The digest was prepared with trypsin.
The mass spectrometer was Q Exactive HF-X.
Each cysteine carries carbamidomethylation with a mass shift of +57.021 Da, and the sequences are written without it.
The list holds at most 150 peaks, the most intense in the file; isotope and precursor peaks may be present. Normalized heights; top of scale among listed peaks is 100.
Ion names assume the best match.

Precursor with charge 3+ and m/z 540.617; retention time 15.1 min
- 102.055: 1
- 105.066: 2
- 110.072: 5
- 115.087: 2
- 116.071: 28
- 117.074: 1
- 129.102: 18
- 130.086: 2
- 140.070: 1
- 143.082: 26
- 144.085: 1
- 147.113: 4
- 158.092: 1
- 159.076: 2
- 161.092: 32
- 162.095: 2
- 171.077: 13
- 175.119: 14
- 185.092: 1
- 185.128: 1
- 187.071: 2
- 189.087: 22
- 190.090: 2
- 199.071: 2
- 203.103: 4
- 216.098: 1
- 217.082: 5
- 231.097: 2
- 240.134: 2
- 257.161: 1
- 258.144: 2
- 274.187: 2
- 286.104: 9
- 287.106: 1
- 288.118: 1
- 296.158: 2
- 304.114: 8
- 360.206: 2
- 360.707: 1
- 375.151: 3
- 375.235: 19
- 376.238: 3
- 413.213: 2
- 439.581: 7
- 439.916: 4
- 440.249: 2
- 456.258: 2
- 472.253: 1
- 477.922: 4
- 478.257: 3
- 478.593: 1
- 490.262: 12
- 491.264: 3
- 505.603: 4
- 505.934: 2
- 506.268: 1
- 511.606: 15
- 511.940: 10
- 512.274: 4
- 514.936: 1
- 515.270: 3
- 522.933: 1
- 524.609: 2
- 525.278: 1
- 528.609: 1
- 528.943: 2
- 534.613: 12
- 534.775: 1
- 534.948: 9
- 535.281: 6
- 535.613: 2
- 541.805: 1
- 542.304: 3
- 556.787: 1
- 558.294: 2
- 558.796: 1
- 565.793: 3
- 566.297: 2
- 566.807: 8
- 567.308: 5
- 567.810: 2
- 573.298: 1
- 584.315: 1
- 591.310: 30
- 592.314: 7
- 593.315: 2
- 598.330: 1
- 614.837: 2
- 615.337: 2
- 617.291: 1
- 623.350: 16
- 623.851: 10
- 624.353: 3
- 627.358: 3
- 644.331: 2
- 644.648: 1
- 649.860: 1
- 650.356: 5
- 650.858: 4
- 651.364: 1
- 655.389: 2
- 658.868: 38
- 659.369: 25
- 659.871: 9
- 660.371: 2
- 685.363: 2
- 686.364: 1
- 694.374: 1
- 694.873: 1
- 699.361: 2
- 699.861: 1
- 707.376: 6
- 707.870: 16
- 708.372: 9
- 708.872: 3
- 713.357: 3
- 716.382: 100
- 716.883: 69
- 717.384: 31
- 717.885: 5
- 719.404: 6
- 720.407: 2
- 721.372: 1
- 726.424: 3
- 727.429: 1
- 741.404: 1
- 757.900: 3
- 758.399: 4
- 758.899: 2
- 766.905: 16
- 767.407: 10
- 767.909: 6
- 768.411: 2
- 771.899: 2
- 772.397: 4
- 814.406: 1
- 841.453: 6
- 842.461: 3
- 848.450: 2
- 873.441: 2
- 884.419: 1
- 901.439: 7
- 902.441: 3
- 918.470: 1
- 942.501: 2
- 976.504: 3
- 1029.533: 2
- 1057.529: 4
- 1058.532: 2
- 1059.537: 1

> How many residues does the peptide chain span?
14 residues in total.

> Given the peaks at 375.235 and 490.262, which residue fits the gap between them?
That is a gap of 115.027, so it matches aspartate (D) (residue mass 115.027).

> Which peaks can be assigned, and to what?
175.119 is y1, 274.187 is y2, 375.235 is y3, 490.262 is y4, 591.310 is y5, 296.158 is y5++, 719.404 is y6, 360.206 is y6++, 848.450 is y7, 976.504 is y8, 566.807 is y9++, 623.350 is y10++, 658.868 is y11++, 439.581 is y11+++, 716.382 is y12++, 477.922 is y12+++, 766.905 is y13++, 511.606 is y13+++, 189.087 is b2, 304.114 is b3, 375.151 is b4, 644.331 is b6, 772.397 is b7, 901.439 is b8, 1029.533 is b9, 515.270 is b9++, 565.793 is b10++, 158.092 is y1-NH3, 257.161 is y2-NH3, 472.253 is y4-H2O, 573.298 is y5-H2O, 558.294 is y9-NH3++, 614.837 is y10-NH3++, 649.860 is y11-H2O++, 650.356 is y11-NH3++, 707.376 is y12-H2O++, 707.870 is y12-NH3++, 757.900 is y13-H2O++, 758.399 is y13-NH3++, 171.077 is b2-H2O, 286.104 is b3-H2O, 884.419 is b8-NH3, 556.787 is b10-H2O++, 161.092 is a2, 873.441 is a8, 534.613 is precursor-H2O+++, 159.076 is internal DA-CO, 185.128 is internal AL, 187.071 is internal DA, 199.071 is internal TD-H2O, 217.082 is internal TD, 240.134 is internal EK-H2O, 258.144 is internal EK, 288.118 is internal TDA, 456.258 is internal DALR, 542.304 is internal RQEK, 102.055 is imm. E, 162.095 is a2 iso1, 190.090 is b2 iso1, 287.106 is b3-H2O iso1, 360.707 is y6++ iso1, 376.238 is y3 iso1, 439.916 is y11+++ iso1, 440.249 is y11+++ iso2, 478.257 is y12+++ iso1, 478.593 is y12+++ iso2, 491.264 is y4 iso1, 511.940 is y13+++ iso1, 512.274 is y13+++ iso2, 534.948 is precursor-H2O+++ iso1, 535.281 is precursor-H2O+++ iso2, 535.613 is precursor-H2O+++ iso3, 558.796 is y9-NH3++ iso1, 566.297 is b10++ iso1, 567.308 is y9++ iso1, 567.810 is y9++ iso2, 592.314 is y5 iso1, 593.315 is y5 iso2, 615.337 is y10-NH3++ iso1, 623.851 is y10++ iso1, 624.353 is y10++ iso2, 650.858 is y11-NH3++ iso1, 651.364 is y11-NH3++ iso2, 659.369 is y11++ iso1, 659.871 is y11++ iso2, 660.371 is y11++ iso3, 708.372 is y12-NH3++ iso1, 708.872 is y12-NH3++ iso2, 716.883 is y12++ iso1, 717.384 is y12++ iso2, 717.885 is y12++ iso3, 720.407 is y6 iso1, 758.899 is y13-NH3++ iso1, 767.407 is y13++ iso1, 767.909 is y13++ iso2, 768.411 is y13++ iso3, 902.441 is b8 iso1

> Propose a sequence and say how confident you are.
STDALRQEKTDTVR
Certainty: very high, 99%